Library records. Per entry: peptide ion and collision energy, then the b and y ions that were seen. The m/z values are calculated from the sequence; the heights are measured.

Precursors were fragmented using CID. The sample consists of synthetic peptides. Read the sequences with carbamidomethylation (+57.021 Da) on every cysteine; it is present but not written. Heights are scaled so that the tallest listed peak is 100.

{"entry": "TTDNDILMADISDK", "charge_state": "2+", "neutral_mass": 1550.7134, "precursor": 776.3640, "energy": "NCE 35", "peak_mz": [262.1397, 318.1296, 349.1718, 390.1838, 432.1725, 462.2558, 503.2679, 547.1995, 560.7814, 577.2828, 617.8029, 648.3199, 660.2835, 675.3163, 725.8401, 779.3604, 892.4445, 904.4081, 975.4452, 1005.5285, 1090.4722, 1120.5554, 1203.5562, 1234.5984, 1290.5883, 1349.6254, 1405.6151], "height": [2, 3, 17, 1, 4, 13, 1, 10, 1, 30, 1, 48, 17, 4, 3, 1, 100, 15, 9, 25, 11, 8, 13, 10, 2, 24, 3], "assignment": ["y_2", "b_3", "y_3", "y_7^2+", "b_4", "y_4", "y_9^2+", "b_5", "y_10^2+", "y_5", "y_11^2+", "y_6", "b_6", "y_12^2+", "y_13^2+", "y_7", "y_8", "b_8", "b_9", "y_9", "b_10", "y_10", "b_11", "y_11", "b_12", "y_12", "b_13"]}

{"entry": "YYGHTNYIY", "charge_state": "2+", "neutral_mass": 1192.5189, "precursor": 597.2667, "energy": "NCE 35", "peak_mz": [182.0812, 261.1108, 295.1652, 327.1339, 368.6561, 384.1554, 405.6927, 434.2034, 450.1878, 458.2286, 506.7298, 515.7350, 521.2143, 572.2715, 622.2620, 673.3192, 736.3049, 810.3781, 867.3995, 899.3682, 1012.4523, 1030.4629], "height": [20, 1, 11, 2, 1, 1, 1, 1, 13, 2, 100, 1, 3, 1, 2, 1, 7, 1, 7, 52, 98, 1], "assignment": ["y_1", "b_4^2+", "y_2", "b_2", "b_6^2+", "b_3", "y_6^2+", "y_7^2+", "b_7^2+", "y_3", "b_8^2+", "y_8^2+", "b_4", "y_4", "b_5", "y_5", "b_6", "y_6", "y_7", "b_7", "b_8", "y_8"]}

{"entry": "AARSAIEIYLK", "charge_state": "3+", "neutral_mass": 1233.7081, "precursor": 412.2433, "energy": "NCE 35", "peak_mz": [143.0815, 147.1128, 150.0949, 193.6110, 212.1337, 229.1295, 260.1969, 268.6758, 285.6715, 299.1826, 333.1971, 350.1928, 386.2146, 389.7391, 423.2602, 425.2577, 457.2518, 468.7737, 488.2665, 536.3442, 544.8086, 546.8242, 570.3358, 582.3428, 665.3868, 699.3784, 778.4709, 812.4625, 849.5081, 936.5400, 975.5258], "height": [2, 12, 1, 1, 1, 8, 15, 17, 45, 6, 13, 67, 3, 28, 51, 1, 53, 1, 6, 86, 5, 14, 50, 7, 100, 29, 4, 2, 1, 1, 1], "assignment": ["b_2", "y_1", "b_3^2+", "b_4^2+", "y_3^2+", "b_5^2+", "y_2", "y_4^2+", "b_6^2+", "b_3", "y_5^2+", "b_7^2+", "b_4", "y_6^2+", "y_3", "y_7^2+", "b_5", "y_8^2+", "b_9^2+", "y_4", "b_10^2+", "y_9^2+", "b_6", "y_10^2+", "y_5", "b_7", "y_6", "b_8", "y_7", "y_8", "b_9"]}

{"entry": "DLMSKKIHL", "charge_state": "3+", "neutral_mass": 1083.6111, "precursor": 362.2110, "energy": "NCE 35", "peak_mz": [132.1019, 135.0840, 229.1183, 255.6736, 269.1608, 288.1465, 319.7210, 360.1588, 363.2371, 382.2449, 408.7360, 428.7573, 447.1908, 477.2655, 485.2993, 510.3398, 575.2858, 638.4348, 725.4669, 816.4648], "height": [5, 1, 10, 1, 1, 1, 1, 1, 1, 2, 1, 100, 1, 40, 11, 2, 1, 1, 1, 1], "assignment": ["y_1", "y_2^2+", "b_2", "y_4^2+", "y_2", "b_5^2+", "y_5^2+", "b_3", "y_6^2+", "y_3", "b_7^2+", "y_7^2+", "b_4", "b_8^2+", "y_8^2+", "y_4", "b_5", "y_5", "y_6", "b_7"]}